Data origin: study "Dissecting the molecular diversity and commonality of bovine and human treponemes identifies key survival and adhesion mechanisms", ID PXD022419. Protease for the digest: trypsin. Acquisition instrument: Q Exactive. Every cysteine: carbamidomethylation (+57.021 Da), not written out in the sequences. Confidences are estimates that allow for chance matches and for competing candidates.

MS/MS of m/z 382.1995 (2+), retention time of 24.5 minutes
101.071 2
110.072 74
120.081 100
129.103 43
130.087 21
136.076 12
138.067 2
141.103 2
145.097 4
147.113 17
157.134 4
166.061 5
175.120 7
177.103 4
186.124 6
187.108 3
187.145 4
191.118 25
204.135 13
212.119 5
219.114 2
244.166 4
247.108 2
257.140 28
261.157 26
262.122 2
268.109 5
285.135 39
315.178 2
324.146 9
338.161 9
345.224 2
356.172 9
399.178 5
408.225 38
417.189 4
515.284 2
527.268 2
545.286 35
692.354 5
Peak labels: 147.113: y1 | 204.135: y2 | 261.157: y3 | 408.225: y4 | 545.286: y5 | 692.354: y6 | 219.114: b2 | 356.172: b3 | 129.103: y1-H2O | 130.087: y1-NH3 | 186.124: y2-H2O | 187.108: y2-NH3 | 338.161: b3-H2O | 191.118: a2 | 257.140: int FH-CO | 262.122: int FGG | 285.135: int FH | 399.178: int HFGG | 110.072: imm H | 120.081: imm F
Candidate peptides:
1. AFHFGGK: 99%
Molecular formula: C37H50N10O8 | Theoretical neutral mass: 762.3813 Da | Share of listed intensity explained: 86% | Cleavages seen: 6 of 6 | Precursor neutral mass: 762.384 Da